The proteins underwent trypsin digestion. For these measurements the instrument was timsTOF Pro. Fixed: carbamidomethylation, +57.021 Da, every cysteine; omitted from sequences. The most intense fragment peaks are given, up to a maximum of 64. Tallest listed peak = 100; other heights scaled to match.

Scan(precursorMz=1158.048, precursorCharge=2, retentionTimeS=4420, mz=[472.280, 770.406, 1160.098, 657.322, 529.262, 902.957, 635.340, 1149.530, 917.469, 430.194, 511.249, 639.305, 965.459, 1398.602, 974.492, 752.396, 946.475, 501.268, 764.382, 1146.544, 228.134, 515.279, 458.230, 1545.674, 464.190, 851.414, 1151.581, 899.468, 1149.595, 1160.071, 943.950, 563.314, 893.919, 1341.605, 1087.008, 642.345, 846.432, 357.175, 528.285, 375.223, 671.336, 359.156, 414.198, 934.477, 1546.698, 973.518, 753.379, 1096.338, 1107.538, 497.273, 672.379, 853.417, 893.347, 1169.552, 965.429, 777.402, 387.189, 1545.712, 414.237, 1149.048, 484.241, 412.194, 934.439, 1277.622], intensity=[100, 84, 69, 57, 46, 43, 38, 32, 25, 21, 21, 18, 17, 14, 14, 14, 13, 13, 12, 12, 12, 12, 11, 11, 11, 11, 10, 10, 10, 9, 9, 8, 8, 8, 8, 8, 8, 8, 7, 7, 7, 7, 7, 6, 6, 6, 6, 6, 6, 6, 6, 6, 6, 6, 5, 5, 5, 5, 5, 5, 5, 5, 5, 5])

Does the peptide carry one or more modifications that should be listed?
Yes, record deamidation on N12.

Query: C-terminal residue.
It is lysine (K).

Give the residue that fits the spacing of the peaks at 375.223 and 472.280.
Peak-to-peak difference 97.057; matches proline (P), residue mass 97.053.

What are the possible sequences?
AATDAVQIFGGN[Deamidated]GFNSEYPVEK
Posterior probability: 0.98

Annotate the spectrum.
ion	m/z
y3	375.223
y4	472.280
y5	635.340
y6	764.382
y7	851.414
y8	965.459
y10	1169.552
y12	1341.605
y13	1398.602
y14	1545.674
y16^2+	893.919
y20^2+	1087.008
b4	359.156
b5	430.194
b6	529.262
b7	657.322
b8	770.406
b9	917.469
b10	974.492
b12	1146.544
y17-18^2+	934.439
b6-18	511.249
b7-18	639.305
b8-18	752.396
b8-17	753.379
b9-18	899.468
a6	501.268
precursor-18^2+	1149.048
precursor-17^2+	1149.530
int VQ	228.134
int TDAV	387.189
int DAVQ	414.198

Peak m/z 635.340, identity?
Peak m/z 635.340 -> y5: the last 5 residues (YPVEK), charge 1+.

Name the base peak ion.
Assignment for m/z 472.280: y4, i.e. the last 4 residues (PVEK), charge 1+.